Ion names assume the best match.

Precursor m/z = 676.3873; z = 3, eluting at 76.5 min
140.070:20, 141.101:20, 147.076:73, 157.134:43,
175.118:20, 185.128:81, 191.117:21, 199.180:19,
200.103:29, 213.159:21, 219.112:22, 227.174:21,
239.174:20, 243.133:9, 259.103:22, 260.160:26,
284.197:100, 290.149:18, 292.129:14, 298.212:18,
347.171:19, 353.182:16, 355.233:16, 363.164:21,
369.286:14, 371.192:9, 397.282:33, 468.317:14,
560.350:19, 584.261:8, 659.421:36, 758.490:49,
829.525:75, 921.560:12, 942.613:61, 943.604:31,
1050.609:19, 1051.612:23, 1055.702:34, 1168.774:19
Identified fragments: 175.118 -> y1, 560.350 -> y4, 659.421 -> y5, 758.490 -> y6, 829.525 -> y7, 942.613 -> y8, 1055.702 -> y9, 1168.774 -> y10, 584.261 -> b6-H2O, 259.103 -> SGN internal, 284.197 -> LAV internal, 298.212 -> LLA internal, 353.182 -> LEQ-H2O internal, 355.233 -> QLL internal, 371.192 -> LEQ internal, 397.282 -> LLAV internal, 468.317 -> QLLL internal
Candidate peptides:
1. ETSGNLEQLLLAVVK[Carbamidomethyl]SIR - toss-up
Measured neutral mass: 2026.140 Da

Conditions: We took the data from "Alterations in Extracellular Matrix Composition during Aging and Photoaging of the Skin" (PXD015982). Sample origin: Homo sapiens. Conditions of this sample: material: skin, inner arm (sun-protected); extract: cellular fraction (NaCl/CHAPS). Peptides were produced with trypsin as the protease. Which instrument? LTQ Orbitrap Velos.